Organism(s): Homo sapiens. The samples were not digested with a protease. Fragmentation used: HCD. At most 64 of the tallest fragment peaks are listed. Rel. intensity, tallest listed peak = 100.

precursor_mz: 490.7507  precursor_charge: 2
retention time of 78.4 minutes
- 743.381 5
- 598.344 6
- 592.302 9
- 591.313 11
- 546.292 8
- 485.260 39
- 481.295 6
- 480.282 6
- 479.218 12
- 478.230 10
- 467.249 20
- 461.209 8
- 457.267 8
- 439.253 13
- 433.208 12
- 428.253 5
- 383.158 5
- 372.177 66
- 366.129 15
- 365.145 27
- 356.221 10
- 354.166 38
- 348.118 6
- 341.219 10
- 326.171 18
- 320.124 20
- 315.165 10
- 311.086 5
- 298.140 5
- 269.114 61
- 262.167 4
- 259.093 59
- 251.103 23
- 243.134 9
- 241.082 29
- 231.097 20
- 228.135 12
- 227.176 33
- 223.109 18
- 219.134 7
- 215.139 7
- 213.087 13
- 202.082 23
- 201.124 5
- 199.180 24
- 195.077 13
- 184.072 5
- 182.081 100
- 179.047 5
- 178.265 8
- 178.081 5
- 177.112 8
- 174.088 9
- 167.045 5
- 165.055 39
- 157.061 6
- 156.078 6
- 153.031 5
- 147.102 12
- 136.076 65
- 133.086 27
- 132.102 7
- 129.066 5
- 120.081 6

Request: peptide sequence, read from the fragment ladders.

A precursor at m/z 490.7507 with charge 2+ means a neutral mass of 979.487 Da.

y ladder from the C-terminus, baseline water + proton = 19.018:
y1 182.081: +163.063 = Y
y2 269.114: +87.033 = S
y3 383.158: +114.044 = N
Subtracting the last y ion from MH+: 597.34 = a stretch of undetermined residues

The b series is read from the N-terminus and starts from a proton (1.007):
b2 259.093: +258.086 = perhaps E + E
b3 372.177: +113.084 = L/I
b4 485.260: +113.083 = L/I
b5 598.344: +113.084 = L/I
Final b -> MH+ less water: 364.14 = a stretch of undetermined residues

These steps get as far as [258.086 Da]LLLNSY, leaving the gaps open. Any L could be I.

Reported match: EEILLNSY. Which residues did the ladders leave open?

- EE: calculated 258.085, observed 258.086
Total: 979.486 Da calculated, 979.487 Da from the precursor.

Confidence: very strong
Labelled peaks:
136.076 → imm Y
174.088 → internal-NS-CO
182.081 → y1
184.072 → internal-NS-H2O
199.180 → internal-IL-CO
202.082 → internal-NS
215.139 → internal-EI-CO
227.176 → internal-IL
228.135 → internal-LN
231.097 → a2
241.082 → b2-H2O
243.134 → internal-EI
251.103 → y2-H2O
259.093 → b2
269.114 → y2
315.165 → internal-LNS
341.219 → internal-LLN
354.166 → b3-H2O
356.221 → internal-EIL
365.145 → y3-H2O
366.129 → y3-NH3
372.177 → b3
383.158 → y3
428.253 → internal-LLNS
457.267 → a4
467.249 → b4-H2O
478.230 → y4-H2O
479.218 → y4-NH3
485.260 → b4
591.313 → y5-H2O
592.302 → y5-NH3
598.344 → b5